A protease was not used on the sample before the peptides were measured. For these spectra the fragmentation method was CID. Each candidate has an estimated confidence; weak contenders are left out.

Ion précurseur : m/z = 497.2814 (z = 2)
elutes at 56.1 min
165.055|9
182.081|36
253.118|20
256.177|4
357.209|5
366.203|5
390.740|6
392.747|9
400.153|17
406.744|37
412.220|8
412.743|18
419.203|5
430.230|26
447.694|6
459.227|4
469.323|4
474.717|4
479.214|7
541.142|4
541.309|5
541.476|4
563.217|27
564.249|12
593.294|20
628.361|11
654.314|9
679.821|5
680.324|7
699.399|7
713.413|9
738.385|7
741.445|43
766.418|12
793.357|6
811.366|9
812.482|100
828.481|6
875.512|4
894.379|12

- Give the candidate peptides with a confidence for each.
  VRIGAMLAY
How sure: near certain

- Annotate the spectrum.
  * 182.081 = y1
* 253.118 = y2
* 256.177 = b2
* 366.203 = y3
* 406.744 = b8^2
* 628.361 = b6
* 738.385 = y7
* 741.445 = b7
* 812.482 = b8
Another precursor seems to contribute: AASSIYSMY (2+), giving y3 400.153, b5 430.230, y4 563.217, b6 593.294, b7 680.324, b8 811.366